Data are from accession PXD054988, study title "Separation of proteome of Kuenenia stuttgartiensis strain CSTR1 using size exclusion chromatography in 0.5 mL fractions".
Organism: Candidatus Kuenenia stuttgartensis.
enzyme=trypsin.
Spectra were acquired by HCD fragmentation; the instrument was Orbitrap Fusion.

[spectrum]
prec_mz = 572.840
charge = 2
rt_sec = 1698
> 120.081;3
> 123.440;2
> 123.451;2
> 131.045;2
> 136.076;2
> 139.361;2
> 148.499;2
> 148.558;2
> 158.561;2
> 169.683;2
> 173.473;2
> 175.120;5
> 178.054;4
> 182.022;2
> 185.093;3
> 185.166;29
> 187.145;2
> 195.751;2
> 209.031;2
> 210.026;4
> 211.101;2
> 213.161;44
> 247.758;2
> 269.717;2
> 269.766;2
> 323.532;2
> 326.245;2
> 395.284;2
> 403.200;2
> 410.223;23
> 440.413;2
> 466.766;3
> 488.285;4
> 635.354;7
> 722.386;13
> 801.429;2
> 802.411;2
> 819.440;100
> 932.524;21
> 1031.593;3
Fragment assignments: y1 +R at 175.120 | y4 +ALE at 488.285 | y5 +F at 635.354 | y6 +S at 722.386 | y7 +P at 819.440 | y7++ at 410.223 | y8 +I at 932.524 | y8++ at 466.766 | y9 +V at 1031.593 | b2 +IV at 213.161 | b3 +I at 326.245 | y7-H2O at 801.429 | y7-NH3 at 802.411 | a2 at 185.166 | int(PS) at 185.093 | int(PSFA) at 403.200 | immonium F at 120.081
Best match: IVIPSFALER
P(correct): 0.99
PTMs: none; Calculated monoisotopic mass: 1143.6652 Da; Share of listed intensity explained: 85%; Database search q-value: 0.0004; Protein match: Metallo-beta-lactamase family protein, RNA-specific (KsCSTR_48160, Q1PVS7); Protein positions: 246-255; Organism: Kuenenia stuttgartiensis